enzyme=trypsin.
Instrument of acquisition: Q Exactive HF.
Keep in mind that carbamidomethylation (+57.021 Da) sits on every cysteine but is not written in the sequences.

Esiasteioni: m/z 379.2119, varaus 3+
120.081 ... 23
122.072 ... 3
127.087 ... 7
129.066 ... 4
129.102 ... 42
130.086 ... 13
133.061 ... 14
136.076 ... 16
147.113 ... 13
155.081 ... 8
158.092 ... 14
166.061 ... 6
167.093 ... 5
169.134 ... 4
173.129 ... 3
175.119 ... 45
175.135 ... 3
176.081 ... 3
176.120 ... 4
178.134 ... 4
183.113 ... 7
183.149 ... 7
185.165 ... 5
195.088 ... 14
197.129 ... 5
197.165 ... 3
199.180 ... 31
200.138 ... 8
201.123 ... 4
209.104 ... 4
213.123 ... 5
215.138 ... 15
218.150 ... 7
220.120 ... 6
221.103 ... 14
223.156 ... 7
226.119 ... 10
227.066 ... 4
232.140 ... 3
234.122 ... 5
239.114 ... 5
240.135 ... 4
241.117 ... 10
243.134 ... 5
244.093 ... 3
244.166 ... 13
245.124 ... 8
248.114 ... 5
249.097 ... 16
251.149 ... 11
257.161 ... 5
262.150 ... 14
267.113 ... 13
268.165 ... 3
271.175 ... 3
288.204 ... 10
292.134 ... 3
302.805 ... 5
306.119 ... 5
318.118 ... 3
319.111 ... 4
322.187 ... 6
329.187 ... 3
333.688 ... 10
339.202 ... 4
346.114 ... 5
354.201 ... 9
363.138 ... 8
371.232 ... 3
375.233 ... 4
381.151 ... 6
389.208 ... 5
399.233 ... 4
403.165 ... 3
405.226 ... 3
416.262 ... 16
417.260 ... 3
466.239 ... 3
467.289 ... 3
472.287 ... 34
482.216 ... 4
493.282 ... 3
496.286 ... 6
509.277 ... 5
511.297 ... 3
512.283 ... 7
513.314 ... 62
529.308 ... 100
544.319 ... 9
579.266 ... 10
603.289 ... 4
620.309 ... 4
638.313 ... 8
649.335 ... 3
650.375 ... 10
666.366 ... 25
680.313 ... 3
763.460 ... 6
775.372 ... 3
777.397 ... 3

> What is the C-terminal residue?
It is arginine (R).

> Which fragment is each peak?
175.12 is y1 +R | 262.15 is y2 +S | 375.23 is y3 +I | 472.29 is y4 +P | 529.31 is y5 +G | 666.37 is y6 +H | 333.69 is y6^2 | 158.09 is y1-NH3 | 245.12 is y2-NH3 | 511.30 is y5-H2O | 512.28 is y5-NH3 | 649.34 is y6-NH3 | 777.40 is y7-NH3 | 199.18 is a2 | 268.17 is internal GPI | 381.15 is internal DQH | 405.23 is internal HGPI | 176.12 is y1 isotope

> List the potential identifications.
LIDQHGPISR - 99%
Looks chimeric with: KEILHPQLR [z=3] - 288.20 is y2 | 416.26 is y3 | 513.31 is y4 | 650.38 is y5 | 763.46 is y6